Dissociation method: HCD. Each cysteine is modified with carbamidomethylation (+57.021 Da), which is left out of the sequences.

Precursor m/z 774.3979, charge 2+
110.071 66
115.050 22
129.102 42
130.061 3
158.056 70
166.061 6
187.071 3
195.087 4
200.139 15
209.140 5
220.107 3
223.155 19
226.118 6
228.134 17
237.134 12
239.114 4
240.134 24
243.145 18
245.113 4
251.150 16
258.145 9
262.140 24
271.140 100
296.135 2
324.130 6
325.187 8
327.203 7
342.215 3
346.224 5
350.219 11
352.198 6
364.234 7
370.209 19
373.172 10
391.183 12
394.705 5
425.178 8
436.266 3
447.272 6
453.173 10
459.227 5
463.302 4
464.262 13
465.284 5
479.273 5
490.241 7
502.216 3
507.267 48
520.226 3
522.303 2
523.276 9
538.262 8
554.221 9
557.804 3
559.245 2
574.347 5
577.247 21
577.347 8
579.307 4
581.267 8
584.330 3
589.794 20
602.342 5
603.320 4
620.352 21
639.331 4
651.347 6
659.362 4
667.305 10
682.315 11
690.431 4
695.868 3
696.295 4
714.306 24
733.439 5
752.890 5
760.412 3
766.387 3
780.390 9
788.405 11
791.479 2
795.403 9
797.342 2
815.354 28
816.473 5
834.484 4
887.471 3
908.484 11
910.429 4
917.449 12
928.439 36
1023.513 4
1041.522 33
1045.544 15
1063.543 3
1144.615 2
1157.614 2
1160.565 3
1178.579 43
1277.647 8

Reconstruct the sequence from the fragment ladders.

At charge 2+, a precursor m/z of 774.3979 gives a neutral mass of 1546.781 Da.

Beginning at water plus a proton (19.018), read the y ions from the C-terminus:
y2 262.140: +243.122 = a mass that would fit D + K, or R + S
y3 391.183: +129.043 = E
y4 520.226: +129.043 = E
y5 577.247: +57.021 = G
y6 714.306: +137.059 = H
y7 815.354: +101.048 = T
y8 928.439: +113.085 = L/I
y9 1041.522: +113.083 = L/I
y10 1178.579: +137.057 = H
y11 1277.647: +99.068 = V
Last y ion to MH+: 270.14 = a mass that would fit N + R

In the b series, reading runs from the N-terminus and begins at a proton (1.007):
b1 158.056: +157.049 = N with the terminal +43.01
b2 271.140: +113.084 = L/I
b3 370.209: +99.069 = V
b4 507.267: +137.058 = H
b5 620.352: +113.085 = L/I
b6 733.439: +113.087 = L/I
b7 834.484: +101.045 = T
b? 1157.614: +323.130 = a mass that would fit H + W
Last b ion to MH+ minus water: 372.16 = a gap consistent with W + W

So far the sequence reads (carb)-NLVHLLTHGEE[243.122 Da], with masses in place of the unread parts. Each L may be isoleucine.

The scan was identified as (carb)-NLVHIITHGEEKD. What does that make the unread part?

KD accounts for the 243.122 gap (calc. 243.122).
The peptide's calculated mass is 1546.774 Da.

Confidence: 0.99
Assigned peaks: 110.071 is Imm-H; 130.061 is a1; 158.056 is b1; 187.071 is internal GE; 195.087 is internal HG; 209.140 is internal VH-CO; 223.155 is internal HI-CO; 237.134 is internal VH; 239.114 is internal TH; 240.134 is internal EK-H2O; 243.145 is a2; 245.113 is y2-NH3; 251.150 is internal HI; 258.145 is internal EK; 262.140 is y2; 271.140 is b2; 296.135 is internal THG; 324.130 is internal HGE; 342.215 is a3; 350.219 is internal LVH; 352.198 is b3-H2O; 364.234 is internal HII; 370.209 is b3; 373.172 is y3-H2O; 391.183 is y3; 425.178 is internal THGE; 453.173 is internal HGEE; 463.302 is internal LVHI; 465.284 is internal HIIT; 479.273 is a4; 490.241 is b4-NH3; 502.216 is y4-H2O; 507.267 is b4; 520.226 is y4; 577.247 is y5; 579.307 is b10^2; 589.794 is y10^2; 602.342 is b5-H2O; 603.320 is b5-NH3; 620.352 is b5; 639.331 is y11^2; 695.868 is y12^2; 696.295 is y6-H2O; 714.306 is y6; 733.439 is b6; 797.342 is y7-H2O; 815.354 is y7; 816.473 is b7-H2O; 834.484 is b7; 910.429 is y8-H2O; 928.439 is y8; 1023.513 is y9-H2O; 1041.522 is y9; 1157.614 is b10; 1160.565 is y10-H2O; 1178.579 is y10; 1277.647 is y11